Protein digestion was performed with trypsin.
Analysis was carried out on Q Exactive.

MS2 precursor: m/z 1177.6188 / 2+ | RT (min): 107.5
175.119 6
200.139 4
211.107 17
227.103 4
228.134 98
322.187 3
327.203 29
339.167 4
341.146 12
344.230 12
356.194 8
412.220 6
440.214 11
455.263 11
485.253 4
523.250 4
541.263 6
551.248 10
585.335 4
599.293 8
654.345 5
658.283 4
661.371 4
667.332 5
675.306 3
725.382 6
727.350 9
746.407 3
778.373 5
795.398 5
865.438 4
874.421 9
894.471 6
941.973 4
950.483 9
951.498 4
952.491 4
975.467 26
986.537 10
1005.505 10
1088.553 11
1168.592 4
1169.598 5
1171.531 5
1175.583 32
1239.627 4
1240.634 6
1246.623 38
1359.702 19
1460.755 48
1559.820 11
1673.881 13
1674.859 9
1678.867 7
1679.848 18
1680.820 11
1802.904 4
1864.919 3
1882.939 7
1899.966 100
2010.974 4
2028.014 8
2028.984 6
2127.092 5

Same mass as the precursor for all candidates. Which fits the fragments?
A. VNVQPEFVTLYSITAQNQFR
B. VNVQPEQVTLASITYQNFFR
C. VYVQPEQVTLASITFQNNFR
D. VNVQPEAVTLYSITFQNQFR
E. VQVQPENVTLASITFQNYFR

Selected: E, VQVQPENVTLASITFQNYFR. Match counts for b and y ions: 3 for A, 13 for B, 4 for C, 3 for D and 23 for E.

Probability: 0.90
Labelled peaks: y(1) at 175.119, a(2) at 200.139, b(2)-NH3 at 211.107, int PE at 227.103, b(2) at 228.134, y(2) at 322.187, b(3) at 327.203, int PEN at 341.146, int QVQ at 356.194, int PENV at 440.214, b(4) at 455.263, y(3) at 485.253, int PENVT at 541.263, y(4) at 599.293, int PENVTL at 654.345, y(5) at 727.350, b(7)-NH3 at 778.373, b(7) at 795.398, y(6) at 874.421, b(8) at 894.471, y(16)-NH3^2+ at 941.973, y(16)^2+ at 950.483, y(7) at 975.467, y(17)-H2O^2+ at 1005.505, y(8) at 1088.553, y(9) at 1175.583, y(10) at 1246.623, y(11) at 1359.702, y(12) at 1460.755, y(13) at 1559.820, y(15) at 1802.904, y(16)-NH3 at 1882.939, y(16) at 1899.966, y(17)-NH3 at 2010.974, y(17) at 2028.014, y(18) at 2127.092